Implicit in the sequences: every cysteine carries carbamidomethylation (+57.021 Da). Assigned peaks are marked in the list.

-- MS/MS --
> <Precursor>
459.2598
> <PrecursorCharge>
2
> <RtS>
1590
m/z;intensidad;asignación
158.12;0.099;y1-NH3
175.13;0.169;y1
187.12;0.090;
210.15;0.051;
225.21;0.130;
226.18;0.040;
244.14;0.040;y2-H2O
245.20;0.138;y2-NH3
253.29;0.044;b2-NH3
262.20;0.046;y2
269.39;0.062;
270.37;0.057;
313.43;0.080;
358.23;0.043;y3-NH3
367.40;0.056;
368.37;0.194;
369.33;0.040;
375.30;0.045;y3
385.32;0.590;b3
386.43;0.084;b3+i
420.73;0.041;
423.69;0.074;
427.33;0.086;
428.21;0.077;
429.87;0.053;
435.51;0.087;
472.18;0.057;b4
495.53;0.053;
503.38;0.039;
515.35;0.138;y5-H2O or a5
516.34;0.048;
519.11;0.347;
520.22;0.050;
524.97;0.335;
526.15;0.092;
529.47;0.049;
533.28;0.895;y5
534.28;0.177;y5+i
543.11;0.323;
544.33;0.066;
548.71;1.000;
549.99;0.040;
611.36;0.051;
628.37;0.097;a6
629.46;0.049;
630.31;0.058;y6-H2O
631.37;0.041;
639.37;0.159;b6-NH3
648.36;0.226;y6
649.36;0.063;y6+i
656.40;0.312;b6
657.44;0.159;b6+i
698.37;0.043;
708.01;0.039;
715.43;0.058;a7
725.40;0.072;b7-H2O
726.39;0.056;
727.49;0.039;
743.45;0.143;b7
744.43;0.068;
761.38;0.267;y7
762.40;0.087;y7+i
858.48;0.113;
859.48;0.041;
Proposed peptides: {"RLN[Deamidated]SAISR": "very high, 99%"}
Formula: C37H68N14O13
Mass error: -4.3 ppm
Cleavages seen: 7 of 7
Taxon: Pseudomonas putida
Residues whose order the peaks leave open: none

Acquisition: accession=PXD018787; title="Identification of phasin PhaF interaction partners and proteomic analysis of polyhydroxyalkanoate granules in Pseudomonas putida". The biological material was derived from Pseudomonas putida KT2440. The sample: strain: KT2440; material: soluble cell lysate, Ni-Sepharose eluate; treatment: His6-PhaF bait pull-down; medium: M63 nitrogen-limited minimal medium with 15 mM sodium octanoate; time: 24 hours; extract: Ni-Sepharose affinity elution. Digested with trypsin. The fragmentation method was CID, and the measurements were made on LTQ Orbitrap Velos. The fragment scans are low resolution (about ±0.5 m/z).